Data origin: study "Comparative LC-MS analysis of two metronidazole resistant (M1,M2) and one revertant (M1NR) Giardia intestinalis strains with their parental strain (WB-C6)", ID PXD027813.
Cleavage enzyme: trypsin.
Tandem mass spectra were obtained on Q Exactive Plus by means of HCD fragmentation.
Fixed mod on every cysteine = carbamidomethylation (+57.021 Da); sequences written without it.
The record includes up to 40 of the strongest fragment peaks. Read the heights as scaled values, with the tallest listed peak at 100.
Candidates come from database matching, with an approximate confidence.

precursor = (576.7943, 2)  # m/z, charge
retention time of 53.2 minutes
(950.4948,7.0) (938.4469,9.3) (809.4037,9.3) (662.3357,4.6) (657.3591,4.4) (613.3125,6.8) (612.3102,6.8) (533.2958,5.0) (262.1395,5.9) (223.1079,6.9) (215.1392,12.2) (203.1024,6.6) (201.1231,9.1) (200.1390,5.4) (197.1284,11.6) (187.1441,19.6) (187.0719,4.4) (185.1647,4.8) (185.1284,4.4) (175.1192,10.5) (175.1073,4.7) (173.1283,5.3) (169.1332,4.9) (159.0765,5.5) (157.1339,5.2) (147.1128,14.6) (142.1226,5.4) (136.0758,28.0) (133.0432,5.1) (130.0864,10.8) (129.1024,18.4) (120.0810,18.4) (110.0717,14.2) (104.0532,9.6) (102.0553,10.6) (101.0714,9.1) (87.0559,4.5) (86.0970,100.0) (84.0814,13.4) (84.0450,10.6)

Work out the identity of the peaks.
147.1128  y1
262.1395  y2
533.2958  y5
662.3357  y6
809.4037  y7
938.4469  y8
215.1392  b2
129.1024  y1-H2O
130.0864  y1-NH3
197.1284  b2-H2O
187.1441  a2
157.1339  internal AI-CO
159.0765  internal SA
185.1284  internal AI
84.0450  imm. E-H2O
84.0814  imm. K-NH3
86.0970  imm. L/I
102.0553  imm. E
120.0810  imm. F

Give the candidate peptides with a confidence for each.
1) LTEFESAIDK (99%)

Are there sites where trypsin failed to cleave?
No site was missed.

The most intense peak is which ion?
The peak at m/z 86.0970 is imm. L/I: the immonium ion of leucine or isoleucine.

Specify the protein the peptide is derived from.
Uncharacterized protein (GL50803_0014972, D3KHN3, Giardia intestinalis), residues 1062 to 1071.